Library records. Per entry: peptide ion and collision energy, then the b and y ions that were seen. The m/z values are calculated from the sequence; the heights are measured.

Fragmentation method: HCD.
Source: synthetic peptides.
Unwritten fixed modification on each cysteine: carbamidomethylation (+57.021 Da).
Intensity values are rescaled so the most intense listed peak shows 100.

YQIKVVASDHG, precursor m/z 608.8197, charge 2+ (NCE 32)
213.098 25 [y_2], 292.129 100 [b_2], 293.135 6 [y_6(2+)], 328.125 7 [y_3], 405.213 11 [b_3], 406.717 5 [y_8(2+)], 415.157 11 [y_4], 463.259 8 [y_9(2+)]
486.194 22 [y_5], 527.288 8 [y_10(2+)], 533.308 4 [b_4], 571.304 5 [b_10(2+)], 585.263 32 [y_6], 632.377 13 [b_5], 684.331 39 [y_7], 731.445 6 [b_6]
812.426 39 [y_8], 925.510 32 [y_9], 1004.541 13 [b_9]

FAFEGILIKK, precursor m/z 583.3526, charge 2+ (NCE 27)
147.113 23 [y_1], 219.113 58 [b_2], 275.208 21 [y_2], 366.181 14 [b_3], 388.292 10 [y_3], 474.300 86 [y_8(2+)], 495.224 11 [b_4], 501.376 14 [y_4]
509.818 37 [y_9(2+)], 614.460 6 [y_5], 665.329 9 [b_6], 671.481 48 [y_6], 778.413 14 [b_7], 800.524 45 [y_7], 891.497 11 [b_8], 947.592 100 [y_8]
1018.630 22 [y_9], 1019.592 10 [b_9]

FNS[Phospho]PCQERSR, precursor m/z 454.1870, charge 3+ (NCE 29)
175.119 4 [y_1], 209.630 1 [y_3(2+)], 262.119 11 [b_2], 262.151 3 [y_2], 274.151 2 [y_4(2+)], 338.180 5 [y_5(2+)], 418.196 15 [y_6(2+)], 418.252 3 [y_3]
429.117 4 [b_3], 466.722 100 [y_7(2+)], 607.243 2 [y_9(2+)], 835.384 1 [y_6]

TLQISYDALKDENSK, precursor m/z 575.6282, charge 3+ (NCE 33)
147.113 11 [y_1], 215.139 53 [b_2], 234.145 14 [y_2], 343.198 19 [b_3], 348.188 11 [y_3], 360.680 5 [y_6(2+)], 417.222 4 [y_7(2+)], 452.740 17 [y_8(2+)]
456.282 1 [b_4], 477.230 17 [y_4], 510.254 22 [y_9(2+)], 591.786 30 [y_10(2+)], 592.257 33 [y_5], 635.302 100 [y_11(2+)], 691.844 68 [y_12(2+)], 720.352 32 [y_6]
755.873 31 [y_13(2+)], 812.415 3 [y_14(2+)], 833.436 16 [y_7], 904.473 18 [y_8], 1019.500 18 [y_9], 1182.564 9 [y_10], 1269.596 26 [y_11], 1382.680 1 [y_12]

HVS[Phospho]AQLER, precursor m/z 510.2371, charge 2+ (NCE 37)
175.119 52 [y_1], 237.135 100 [b_2], 304.162 7 [y_2], 404.133 1 [b_3], 417.246 10 [y_3], 545.304 10 [y_4], 603.229 4 [b_5], 616.341 46 [y_5]
783.340 9 [y_6], 882.408 1 [y_7]